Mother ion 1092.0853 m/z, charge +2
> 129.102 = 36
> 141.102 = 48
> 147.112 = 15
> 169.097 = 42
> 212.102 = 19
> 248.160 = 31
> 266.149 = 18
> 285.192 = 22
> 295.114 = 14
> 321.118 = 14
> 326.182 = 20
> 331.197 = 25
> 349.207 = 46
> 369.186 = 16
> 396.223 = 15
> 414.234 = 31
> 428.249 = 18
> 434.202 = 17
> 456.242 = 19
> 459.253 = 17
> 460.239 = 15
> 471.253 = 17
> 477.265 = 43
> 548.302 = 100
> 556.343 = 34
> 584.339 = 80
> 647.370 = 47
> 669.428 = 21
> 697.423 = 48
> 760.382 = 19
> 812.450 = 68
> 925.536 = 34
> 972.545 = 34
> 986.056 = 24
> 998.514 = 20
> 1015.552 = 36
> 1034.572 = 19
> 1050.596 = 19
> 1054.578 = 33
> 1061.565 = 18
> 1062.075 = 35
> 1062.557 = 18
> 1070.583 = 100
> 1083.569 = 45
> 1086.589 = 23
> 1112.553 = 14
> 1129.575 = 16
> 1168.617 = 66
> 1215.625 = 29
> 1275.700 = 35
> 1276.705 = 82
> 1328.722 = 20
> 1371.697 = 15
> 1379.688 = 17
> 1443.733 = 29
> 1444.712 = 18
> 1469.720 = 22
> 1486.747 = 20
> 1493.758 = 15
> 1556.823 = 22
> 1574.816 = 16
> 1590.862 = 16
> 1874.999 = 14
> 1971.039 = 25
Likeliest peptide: KGVEGLIDIENPNR(cit)VAQTTK
Chance of being right: 0.98
PTMs: citrullination on R14
Elemental formula: C93H159N27O33
Monoisotopic mass: 2182.1594 Da
Error: -1.5 ppm
Backbone bonds with an ion: 15 of 19
Protein match: 28 kDa heat- and acid-stable phosphoprotein (PDAP1, Q13442)
Taxon: Homo sapiens
Peak identities: 147.112 = y1 +K, 248.160 = y2 +T, 349.207 = y3 +T, 477.265 = y4 +Q, 548.302 = y5 +A, 647.370 = y6 +V, 1015.552 = y9 +PNR(cit), 1486.747 = y13, 285.192 = b3 +KGV, 414.234 = b4 +E, 471.253 = b5 +G, 584.339 = b6 +L, 697.423 = b7 +I, 812.450 = b8 +D, 925.536 = b9 +I, 1054.578 = b10 +E, 1168.617 = b11 +N, 129.102 = y1-18, 331.197 = y3-18, 459.253 = y4-18, 460.239 = y4-17, 1469.720 = y13-17, 169.097 = b2-17, 396.223 = b4-18, 760.382 = b14-17^2, 556.343 = a6, 669.428 = a7, 1083.569 = precursor-17^2, 212.102 = internal NP, 369.186 = internal PNR(cit)

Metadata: The sample was prepared from Homo sapiens. The protein sample was treated with trypsin for digestion. The experiment used HCD for fragmentation.